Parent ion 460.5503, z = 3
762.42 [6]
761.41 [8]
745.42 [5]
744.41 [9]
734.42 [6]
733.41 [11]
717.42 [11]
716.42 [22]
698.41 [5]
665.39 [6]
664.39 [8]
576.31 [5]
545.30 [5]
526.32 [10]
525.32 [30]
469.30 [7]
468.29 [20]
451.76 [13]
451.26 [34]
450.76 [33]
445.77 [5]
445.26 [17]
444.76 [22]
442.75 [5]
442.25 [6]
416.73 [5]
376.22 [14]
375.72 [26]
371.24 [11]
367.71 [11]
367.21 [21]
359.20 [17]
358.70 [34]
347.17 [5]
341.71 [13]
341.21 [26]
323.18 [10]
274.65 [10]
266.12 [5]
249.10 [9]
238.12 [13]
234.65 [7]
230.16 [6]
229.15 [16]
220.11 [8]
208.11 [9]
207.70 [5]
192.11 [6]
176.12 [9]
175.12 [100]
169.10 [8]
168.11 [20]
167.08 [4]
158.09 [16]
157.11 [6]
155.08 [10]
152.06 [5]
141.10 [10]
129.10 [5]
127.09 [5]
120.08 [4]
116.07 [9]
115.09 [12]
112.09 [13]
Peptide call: AS(+79.97)AAAPPEYIGPR - 0.95
Chemical formula: C58H91N16O21P; Theoretical neutral mass: 1378.6282 Da; Precursor mass error: +0.6 ppm; Backbone bonds with an ion: 3 of 12; Order taken from the database: A1-P7, E8-Y9, I10-P12
Ion assignments:
762.42 [6] = n/a
761.41 [8] = n/a
745.42 [5] = n/a
744.41 [9] = n/a
734.42 [6] = n/a
733.41 [11] = n/a
717.42 [11] = n/a
716.42 [22] = n/a
698.41 [5] = n/a
665.39 [6] = n/a
664.39 [8] = n/a
576.31 [5] = n/a
545.30 [5] = n/a
526.32 [10] = n/a
525.32 [30] = n/a
469.30 [7] = n/a
468.29 [20] = n/a
451.76 [13] = n/a
451.26 [34] = b6-H3PO4
450.76 [33] = n/a
445.77 [5] = n/a
445.26 [17] = n/a
444.76 [22] = n/a
442.75 [5] = n/a
442.25 [6] = y4
416.73 [5] = n/a
376.22 [14] = n/a
375.72 [26] = n/a
371.24 [11] = n/a
367.71 [11] = y6++
367.21 [21] = n/a
359.20 [17] = n/a
358.70 [34] = y6-H2O++
347.17 [5] = n/a
341.71 [13] = n/a
341.21 [26] = n/a
323.18 [10] = n/a
274.65 [10] = b7-H3PO4++
266.12 [5] = n/a
249.10 [9] = n/a
238.12 [13] = n/a
234.65 [7] = n/a
230.16 [6] = n/a
229.15 [16] = n/a
220.11 [8] = n/a
208.11 [9] = n/a
207.70 [5] = n/a
192.11 [6] = n/a
176.12 [9] = n/a
175.12 [100] = y1
169.10 [8] = n/a
168.11 [20] = n/a
167.08 [4] = n/a
158.09 [16] = y1-NH3
157.11 [6] = y1-H2O
155.08 [10] = n/a
152.06 [5] = n/a
141.10 [10] = b2-H3PO4
129.10 [5] = n/a
127.09 [5] = n/a
120.08 [4] = n/a
116.07 [9] = n/a
115.09 [12] = n/a
112.09 [13] = n/a

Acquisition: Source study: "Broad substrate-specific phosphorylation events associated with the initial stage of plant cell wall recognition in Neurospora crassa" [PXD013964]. In terms of species, the sample is from Neurospora crassa. For these measurements the instrument was Q Exactive. Low-resolution MS/MS; allow 0.5 m/z on fragment masses.